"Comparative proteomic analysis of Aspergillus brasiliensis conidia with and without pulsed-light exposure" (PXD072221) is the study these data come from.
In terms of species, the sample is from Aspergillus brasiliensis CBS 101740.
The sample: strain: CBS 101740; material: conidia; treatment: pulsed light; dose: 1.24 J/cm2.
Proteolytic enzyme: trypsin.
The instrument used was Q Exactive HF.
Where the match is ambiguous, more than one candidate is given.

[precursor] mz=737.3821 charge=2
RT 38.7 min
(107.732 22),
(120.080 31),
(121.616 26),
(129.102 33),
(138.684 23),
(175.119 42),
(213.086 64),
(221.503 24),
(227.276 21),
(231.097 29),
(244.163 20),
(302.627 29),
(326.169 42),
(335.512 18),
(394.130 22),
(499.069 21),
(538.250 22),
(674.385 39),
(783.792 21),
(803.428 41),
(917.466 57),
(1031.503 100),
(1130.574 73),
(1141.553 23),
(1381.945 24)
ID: ETIVNNESGEIIR (prob. 0.99)
Modified residues: none
Formula: C61H104N18O24
Error: +1.7 ppm
Backbone bonds with an ion: 7 of 12
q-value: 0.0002
Protein match: GST C-terminal domain-containing protein (ASPBRDRAFT_200182, A0A1L9U7E3)
Ions assigned: y1 (175.119), y6 (674.385), y7 (803.428), y8 (917.466), y9 (1031.503), y10 (1130.574), b2 (231.097), b2-H2O (213.086), b3-H2O (326.169)